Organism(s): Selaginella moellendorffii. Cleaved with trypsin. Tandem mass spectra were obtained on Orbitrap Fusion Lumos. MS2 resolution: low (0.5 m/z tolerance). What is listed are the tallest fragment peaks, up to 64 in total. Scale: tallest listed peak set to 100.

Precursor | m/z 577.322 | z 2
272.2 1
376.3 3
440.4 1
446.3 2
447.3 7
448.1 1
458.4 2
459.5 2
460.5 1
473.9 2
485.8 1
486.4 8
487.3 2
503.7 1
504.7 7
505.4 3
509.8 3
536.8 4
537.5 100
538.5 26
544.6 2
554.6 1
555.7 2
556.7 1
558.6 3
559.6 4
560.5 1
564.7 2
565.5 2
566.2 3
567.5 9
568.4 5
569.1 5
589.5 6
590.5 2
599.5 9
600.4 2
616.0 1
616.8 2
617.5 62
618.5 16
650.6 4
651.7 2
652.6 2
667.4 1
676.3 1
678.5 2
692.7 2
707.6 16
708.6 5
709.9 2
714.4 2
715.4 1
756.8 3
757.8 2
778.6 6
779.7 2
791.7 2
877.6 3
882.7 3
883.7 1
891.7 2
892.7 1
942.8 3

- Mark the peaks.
  537.5 y5; 650.6 y6 +I; 707.6 y7 +G; 778.6 y8 +A; 376.3 b3 +FDL; 447.3 b4 +A; 617.5 b6 +GI; 714.4 b7 +P; 882.7 b9 +PA; 486.4 b5-H2O; 599.5 b6-H2O; 589.5 a6; 448.1 b4 iso1; 487.3 b5-H2O iso1; 538.5 y5 iso1; 600.4 b6-H2O iso1; 618.5 b6 iso1; 708.6 y7 iso1; 779.7 y8 iso1; 883.7 b9 iso1

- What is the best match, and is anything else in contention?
  FDLAGIPPAPR, probability 99%

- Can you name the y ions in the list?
  y5, y6, y7 and y8.